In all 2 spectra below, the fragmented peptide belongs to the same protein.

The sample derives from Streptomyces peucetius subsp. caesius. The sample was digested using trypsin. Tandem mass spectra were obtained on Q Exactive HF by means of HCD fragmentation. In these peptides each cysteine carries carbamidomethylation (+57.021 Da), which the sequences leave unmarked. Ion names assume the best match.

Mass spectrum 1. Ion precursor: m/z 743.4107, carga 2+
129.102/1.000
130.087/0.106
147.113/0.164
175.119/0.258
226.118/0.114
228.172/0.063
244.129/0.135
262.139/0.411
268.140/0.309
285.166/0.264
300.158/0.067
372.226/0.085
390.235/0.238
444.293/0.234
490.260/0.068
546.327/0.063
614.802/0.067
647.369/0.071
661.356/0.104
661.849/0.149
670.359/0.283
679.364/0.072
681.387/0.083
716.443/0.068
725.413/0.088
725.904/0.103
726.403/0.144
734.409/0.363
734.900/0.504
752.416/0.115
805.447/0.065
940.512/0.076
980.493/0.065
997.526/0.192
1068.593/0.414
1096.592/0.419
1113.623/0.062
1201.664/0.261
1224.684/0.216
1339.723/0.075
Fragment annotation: 129.102: y1-H2O, 130.087: y1-NH3, 147.113: y1, 228.172: int VK, 244.129: y2-H2O, 262.139: y2, 268.140: b2-NH3, 285.166: b2, 372.226: y3-H2O, 390.235: y3, 490.260: b9-H2O^2, 546.327: y5, 647.369: y6, 661.356: b12-H2O^2, 661.849: b12-NH3^2, 670.359: b12^2, 681.387: b5, 734.409: y7, 734.900: prec-NH3^2, 752.416: b6, 805.447: y8, 940.512: b8, 980.493: b9-NH3, 997.526: b9, 1068.593: a10, 1096.592: b10, 1201.664: y11, 1224.684: b11, 1339.723: b12
Assignment: QRPLWASTGVKDK, fairly high, 90%

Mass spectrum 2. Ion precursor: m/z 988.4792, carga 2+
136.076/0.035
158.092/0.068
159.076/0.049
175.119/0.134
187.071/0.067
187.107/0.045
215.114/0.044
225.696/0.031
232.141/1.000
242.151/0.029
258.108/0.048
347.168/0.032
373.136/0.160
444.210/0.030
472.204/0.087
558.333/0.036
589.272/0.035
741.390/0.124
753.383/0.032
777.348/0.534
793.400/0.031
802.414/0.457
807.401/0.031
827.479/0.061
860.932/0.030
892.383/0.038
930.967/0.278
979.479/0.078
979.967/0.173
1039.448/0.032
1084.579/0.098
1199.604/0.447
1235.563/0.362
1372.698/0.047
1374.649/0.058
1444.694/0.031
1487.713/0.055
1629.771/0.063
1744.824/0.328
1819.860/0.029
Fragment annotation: 158.092: y1-NH3, 159.076: a2, 175.119: y1, 187.071: b2, 215.114: y2-NH3, 232.141: y2, 258.108: b3, 347.168: y3, 373.136: b4, 444.210: a5, 472.204: b5, 589.272: y6, 741.390: b7, 777.348: y8, 793.400: y15-H2O^2, 802.414: y15^2, 892.383: y9, 930.967: y18^2, 979.479: prec-H2O^2, 979.967: prec-NH3^2, 1039.448: y10, 1084.579: b10, 1199.604: b11, 1235.563: y12, 1374.649: y13-NH3, 1444.694: b14, 1487.713: y14-NH3, 1629.771: b16, 1744.824: b17
Assignment: DAADVLRPVFDSTGGQDGR, high, 99%

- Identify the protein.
  Transaldolase (tal, A0ABY6I3E7).

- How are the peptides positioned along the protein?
  DAADVLRPVFDSTGGQDGR (87-105), QRPLWASTGVKDK (262-274).

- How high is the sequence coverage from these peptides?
  The sequence coverage is 32 of 372 residues, equal to 9%.